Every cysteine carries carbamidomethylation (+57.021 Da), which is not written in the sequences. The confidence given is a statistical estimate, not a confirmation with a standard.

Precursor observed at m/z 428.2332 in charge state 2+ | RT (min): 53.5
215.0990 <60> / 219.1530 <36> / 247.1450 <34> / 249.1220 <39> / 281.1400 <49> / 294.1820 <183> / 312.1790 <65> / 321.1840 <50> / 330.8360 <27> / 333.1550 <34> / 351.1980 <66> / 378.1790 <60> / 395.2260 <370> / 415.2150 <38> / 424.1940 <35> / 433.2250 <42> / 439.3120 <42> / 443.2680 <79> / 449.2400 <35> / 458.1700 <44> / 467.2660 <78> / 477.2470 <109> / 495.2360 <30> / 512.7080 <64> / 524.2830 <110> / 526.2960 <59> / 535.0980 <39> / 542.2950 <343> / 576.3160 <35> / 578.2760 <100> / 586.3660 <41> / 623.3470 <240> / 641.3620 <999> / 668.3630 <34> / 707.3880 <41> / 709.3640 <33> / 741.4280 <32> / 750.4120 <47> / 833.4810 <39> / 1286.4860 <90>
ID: DVVFTFK, probability 99%
Mods: none; Molecular formula: C42H62N8O11; Calculated mass: 854.4538 Da; Precursor mass error: -2.3 ppm; Intensity explained: 63%; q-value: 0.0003
Peak annotations: 294.18 y2, 395.23 y3, 542.30 y4, 641.36 y5, 321.18 y5²⁺, 215.10 b2, 524.28 y4-H2O, 623.35 y5-H2O, 312.18 y5-H2O²⁺, 247.15 VF internal, 249.12 FT internal

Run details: Enzymatic digestion was performed using trypsin. Instrument for these spectra: timsTOF Pro.